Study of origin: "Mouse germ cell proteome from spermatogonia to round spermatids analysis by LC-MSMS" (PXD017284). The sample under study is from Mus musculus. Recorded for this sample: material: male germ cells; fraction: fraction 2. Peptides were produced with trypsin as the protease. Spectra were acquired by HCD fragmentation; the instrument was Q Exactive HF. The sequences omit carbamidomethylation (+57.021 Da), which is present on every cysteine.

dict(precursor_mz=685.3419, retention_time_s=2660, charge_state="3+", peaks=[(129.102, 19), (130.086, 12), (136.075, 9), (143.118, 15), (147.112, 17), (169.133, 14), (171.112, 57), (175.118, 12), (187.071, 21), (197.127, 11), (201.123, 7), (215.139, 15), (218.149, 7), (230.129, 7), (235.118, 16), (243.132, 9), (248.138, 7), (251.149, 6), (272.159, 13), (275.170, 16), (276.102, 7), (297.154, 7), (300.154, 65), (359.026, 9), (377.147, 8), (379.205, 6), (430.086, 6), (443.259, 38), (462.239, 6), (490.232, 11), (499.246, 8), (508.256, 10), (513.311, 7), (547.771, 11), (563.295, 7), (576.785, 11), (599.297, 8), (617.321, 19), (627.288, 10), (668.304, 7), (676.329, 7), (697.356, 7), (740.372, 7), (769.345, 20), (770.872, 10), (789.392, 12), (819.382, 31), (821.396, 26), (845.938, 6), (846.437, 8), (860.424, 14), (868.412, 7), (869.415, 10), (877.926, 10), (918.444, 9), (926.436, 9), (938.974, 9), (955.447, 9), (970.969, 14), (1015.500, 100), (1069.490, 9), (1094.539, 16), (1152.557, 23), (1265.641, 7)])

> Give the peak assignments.
147.112,y1 +K
218.149,y2 +A
275.170,y3 +G
443.259,y5 +PA
617.321,y7 +SS
819.382,y9 +SD
918.444,y10 +V
1015.500,y11 +P
508.256,y11++
1152.557,y12 +H
576.785,y12++
1265.641,y13 +L
697.356,y14++ +Q
770.872,y15++ +M(+15.99)
821.396,y16++ +T
970.969,y19++ +GEL
171.112,b2 +LG
300.154,b3 +E
129.102,y1-H2O
130.086,y1-NH3
201.123,y2-NH3
499.246,y11-H2O++
789.392,y16-CH4SO++
869.415,y17-NH3++
938.974,y19-CH4SO++
143.118,a2
272.159,a3
169.133,internal-PV-CO
187.071,internal-GE
197.127,internal-PV
215.139,internal-LT
235.118,internal-HP
243.132,internal-EL
251.149,internal-LH
276.102,internal-M(+15.99)Q
297.154,internal-PAGA
377.147,internal-TM(+15.99)Q
379.205,internal-QLH
490.232,internal-LTM(+15.99)Q

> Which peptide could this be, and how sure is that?
LGELTM(+15.99)QLHPVSDSSPAGAK (firm)

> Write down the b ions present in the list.
b2 and b3.

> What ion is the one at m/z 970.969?
m/z 970.969 is identified as y19++, representing the last 19 residues (GELTMQLHPVSDSSPAGAK), charge 2+.